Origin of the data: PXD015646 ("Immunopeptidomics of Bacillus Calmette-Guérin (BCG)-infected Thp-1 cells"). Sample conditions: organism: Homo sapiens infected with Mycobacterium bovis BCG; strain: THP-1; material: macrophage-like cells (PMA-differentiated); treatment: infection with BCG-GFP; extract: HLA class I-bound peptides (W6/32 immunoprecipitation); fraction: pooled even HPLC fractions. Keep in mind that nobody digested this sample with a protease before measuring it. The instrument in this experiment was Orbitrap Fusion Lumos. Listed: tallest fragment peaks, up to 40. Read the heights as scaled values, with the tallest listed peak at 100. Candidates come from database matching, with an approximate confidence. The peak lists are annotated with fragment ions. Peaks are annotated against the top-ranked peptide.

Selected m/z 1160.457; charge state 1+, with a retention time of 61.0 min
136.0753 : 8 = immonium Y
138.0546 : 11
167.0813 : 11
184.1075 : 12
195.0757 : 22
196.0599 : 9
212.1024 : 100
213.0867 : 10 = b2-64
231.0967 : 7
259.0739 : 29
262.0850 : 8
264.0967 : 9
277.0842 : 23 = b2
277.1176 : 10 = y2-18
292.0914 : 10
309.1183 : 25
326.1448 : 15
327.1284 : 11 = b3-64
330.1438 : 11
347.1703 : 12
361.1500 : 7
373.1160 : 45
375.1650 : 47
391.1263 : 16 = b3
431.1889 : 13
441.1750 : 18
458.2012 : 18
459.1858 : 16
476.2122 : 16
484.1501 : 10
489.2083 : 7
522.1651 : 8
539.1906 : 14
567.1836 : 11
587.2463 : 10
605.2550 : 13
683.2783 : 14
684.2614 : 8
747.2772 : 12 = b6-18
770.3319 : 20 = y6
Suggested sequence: EM[+15.9949]NPNYTEF
Reliability: 0.90
PTMs: oxidation on M2
Calculated monoisotopic mass: 1159.4492 Da
Matched intensity: 16%
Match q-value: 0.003
Observed mass: 1159.450 Da